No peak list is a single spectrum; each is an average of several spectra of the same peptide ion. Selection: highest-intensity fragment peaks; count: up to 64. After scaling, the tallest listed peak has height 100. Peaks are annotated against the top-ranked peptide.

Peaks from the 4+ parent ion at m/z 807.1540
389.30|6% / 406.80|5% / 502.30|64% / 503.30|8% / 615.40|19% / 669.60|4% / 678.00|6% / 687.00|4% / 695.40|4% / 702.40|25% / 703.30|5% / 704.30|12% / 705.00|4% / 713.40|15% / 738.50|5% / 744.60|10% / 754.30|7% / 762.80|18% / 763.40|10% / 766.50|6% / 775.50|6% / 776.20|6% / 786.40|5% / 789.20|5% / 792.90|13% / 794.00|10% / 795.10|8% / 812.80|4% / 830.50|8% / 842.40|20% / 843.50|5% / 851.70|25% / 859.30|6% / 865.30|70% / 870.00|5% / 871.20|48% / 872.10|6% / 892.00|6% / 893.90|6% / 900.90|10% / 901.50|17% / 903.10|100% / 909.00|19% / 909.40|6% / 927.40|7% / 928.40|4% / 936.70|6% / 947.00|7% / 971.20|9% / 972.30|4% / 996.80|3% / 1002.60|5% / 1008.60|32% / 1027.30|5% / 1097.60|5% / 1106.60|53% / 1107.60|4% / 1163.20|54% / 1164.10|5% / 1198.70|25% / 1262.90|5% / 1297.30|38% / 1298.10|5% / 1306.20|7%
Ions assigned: 389.30 y4 | 502.30 y5 +I | 615.40 y6 +I | 702.40 y7 +S | 830.50 y8 +Q | 901.50 y9 +A | 744.60 y14(2+) | 900.90 y17(2+) +VVD | 936.70 y18(2+) +A | 971.20 y27(3+) | 713.40 b13(2+) | 762.80 b14(2+) +V | 870.00 b16(2+) +VD | 1106.60 b20(2+) | 1163.20 b21(2+) +I | 1198.70 b22(2+) +A | 1306.20 b24(2+) +QS | 871.20 b24(3+) | 909.00 b25(3+) +I | 792.90 y15-18(2+) | 1297.30 b24-18(2+) | 842.40 b23(3+) or y16-18(2+) | 851.70 y16(2+) or y24(3+) | 1008.60 y28(3+) or b28(3+) | 503.30 y5 isotope | 703.30 y7 isotope
Peptide: TTINDEMLHDLAAVVDDDKDIAQSIINAGK (prob. 99%)
Mods: none; Theoretical neutral mass: 3224.5871 Da; Intensity explained: 60%; From protein: Nucleolar protein 56 (nop56, O94514); Residues: 223-252; Residues the ladder does not order: T1-I3, N4-A12, V15-D16, D17-D20, N27-K30

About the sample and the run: The sample under study is from Schizosaccharomyces pombe. Frag. method: CID. MS2 resolution: low (0.5 m/z tolerance).